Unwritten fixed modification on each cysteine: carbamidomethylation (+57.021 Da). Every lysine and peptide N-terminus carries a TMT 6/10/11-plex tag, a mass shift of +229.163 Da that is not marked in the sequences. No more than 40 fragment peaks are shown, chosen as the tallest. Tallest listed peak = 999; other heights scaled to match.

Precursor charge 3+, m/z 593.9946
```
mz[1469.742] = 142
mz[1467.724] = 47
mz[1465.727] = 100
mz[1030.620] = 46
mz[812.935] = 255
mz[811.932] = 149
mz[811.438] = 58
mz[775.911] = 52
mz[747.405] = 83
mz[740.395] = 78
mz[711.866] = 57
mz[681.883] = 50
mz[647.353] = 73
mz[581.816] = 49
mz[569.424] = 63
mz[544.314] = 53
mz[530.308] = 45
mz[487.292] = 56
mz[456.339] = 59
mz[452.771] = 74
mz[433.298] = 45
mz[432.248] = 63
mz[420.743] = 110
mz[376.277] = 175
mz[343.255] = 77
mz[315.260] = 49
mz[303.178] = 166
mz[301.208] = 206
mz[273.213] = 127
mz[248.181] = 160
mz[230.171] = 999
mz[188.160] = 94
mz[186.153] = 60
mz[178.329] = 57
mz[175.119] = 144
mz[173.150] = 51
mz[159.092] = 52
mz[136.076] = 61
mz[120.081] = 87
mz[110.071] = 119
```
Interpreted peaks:
imm. W 159.092
whole tag 230.171
a1 273.213
b1 301.208
y1 376.277
y2 433.298
b2 487.292
b3 544.314
y11^2 647.353
y12^2 740.395
Possible identities:
  AWGPGLETGQVGK, carrying a sodium ion in place of a proton (+21.982 Da) at an undetermined site, probability 0.35

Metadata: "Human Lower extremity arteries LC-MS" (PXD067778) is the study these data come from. The material is from Homo sapiens. Sample details: material: lower extremity artery. Cleaved with trypsin. Tandem mass spectra were obtained on TripleTOF 5600 by means of HCD fragmentation.